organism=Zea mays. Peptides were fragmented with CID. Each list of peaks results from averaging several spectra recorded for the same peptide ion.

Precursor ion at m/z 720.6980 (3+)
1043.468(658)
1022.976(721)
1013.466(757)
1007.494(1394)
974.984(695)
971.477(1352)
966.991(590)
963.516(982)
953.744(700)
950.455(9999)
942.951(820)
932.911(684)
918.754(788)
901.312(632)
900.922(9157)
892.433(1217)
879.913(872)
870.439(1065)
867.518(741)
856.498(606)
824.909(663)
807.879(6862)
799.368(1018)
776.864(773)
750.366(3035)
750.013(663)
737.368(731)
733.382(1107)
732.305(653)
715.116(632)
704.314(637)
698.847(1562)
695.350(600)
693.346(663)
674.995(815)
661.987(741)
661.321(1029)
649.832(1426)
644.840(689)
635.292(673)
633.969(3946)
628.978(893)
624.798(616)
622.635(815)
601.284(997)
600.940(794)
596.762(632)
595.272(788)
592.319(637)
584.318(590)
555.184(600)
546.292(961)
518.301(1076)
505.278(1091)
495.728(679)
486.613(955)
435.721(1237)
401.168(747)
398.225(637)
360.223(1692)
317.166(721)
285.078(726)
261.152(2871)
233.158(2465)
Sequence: FIVWDNSDLVTHEVMGGLK
Confidence: confident, 99%
Modifications: none | Backbone bonds with an ion: 12 of 18 | Order taken from the database: F1-I2, L9-V10, E13-V14, M15-L18
Identified fragments: 505.28 y(5)+ | 733.38 y(7)+ | 870.44 y(8)+ | 435.72 y(8)++ | 971.48 y(9)+ | 592.32 y(11)++ | 649.83 y(12)++ | 693.35 y(13)++ | 750.37 y(14)++ | 807.88 y(15)++ | 900.92 y(16)++ | 600.94 y(16)+++ | 950.46 y(17)++ | 633.97 y(17)+++ | 261.15 b(2)+ | 360.22 b(3)+ | 546.29 b(4)+ | 661.32 b(5)+ | 1007.49 b(18)++ | 799.37 y(15)-NH3++ | 233.16 a(2)+ | 518.30 a(4)+ | 601.28 y(16)+++ isotope